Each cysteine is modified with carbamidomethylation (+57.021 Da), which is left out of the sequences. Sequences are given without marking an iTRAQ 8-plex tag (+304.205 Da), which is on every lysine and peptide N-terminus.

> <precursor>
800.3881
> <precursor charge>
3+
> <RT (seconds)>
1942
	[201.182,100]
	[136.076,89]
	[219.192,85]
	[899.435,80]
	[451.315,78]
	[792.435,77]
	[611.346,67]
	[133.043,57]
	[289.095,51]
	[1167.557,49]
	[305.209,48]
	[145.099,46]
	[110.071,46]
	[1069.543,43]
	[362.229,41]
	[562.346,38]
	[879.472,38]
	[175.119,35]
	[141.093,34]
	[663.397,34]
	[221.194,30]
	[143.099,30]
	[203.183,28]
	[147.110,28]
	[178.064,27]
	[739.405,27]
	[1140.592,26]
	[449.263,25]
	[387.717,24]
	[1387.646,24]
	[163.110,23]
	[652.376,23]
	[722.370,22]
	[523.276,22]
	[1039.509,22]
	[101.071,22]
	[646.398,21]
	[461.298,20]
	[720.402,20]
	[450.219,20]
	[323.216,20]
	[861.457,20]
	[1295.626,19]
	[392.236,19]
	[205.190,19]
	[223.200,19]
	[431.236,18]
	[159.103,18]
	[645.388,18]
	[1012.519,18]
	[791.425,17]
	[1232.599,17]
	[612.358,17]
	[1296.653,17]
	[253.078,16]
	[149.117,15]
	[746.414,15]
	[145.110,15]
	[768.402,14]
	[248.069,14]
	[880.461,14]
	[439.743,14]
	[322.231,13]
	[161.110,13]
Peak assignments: y1 (451.315) | y2 (611.346) | y3 (739.405) | y4 (899.435) | y4++ (450.219) | y5 (1012.519) | y6 (1069.543) | y7 (1232.599) | b1 (362.229) | b2 (449.263) | b3 (562.346) | b4 (663.397) | b5 (792.435) | b6 (879.472) | b7 (1039.509) | b8 (1167.557) | b10 (1387.646) | y3-NH3 (722.370) | b4-H2O (645.388) | b6-H2O (861.457) | SC internal (248.069) | CQ internal (289.095) | immonium Q (101.071) | immonium C(cam) (133.043) | immonium Y (136.076) | whole tag (305.209)
Possible peptides:
* GSLTESCQYGICQCK | 99%
PTMs: only the fixed ones
Molecular formula: C85[13C]14H163N27[15N]2O33S3
Theoretical neutral mass: 2398.1541 Da
Error: -4.8 ppm
Explained intensity: 51%
Bonds covered: 14 of 14
Taxon: Penaeus vannamei
Neutral mass: 2398.142 Da

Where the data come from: The biological material was derived from Penaeus vannamei. Sample conditions: material: hepatopancreas; treatment: white spot syndrome virus infection; time: 12 h post infection. The protease here was trypsin. Run on Q Exactive HF.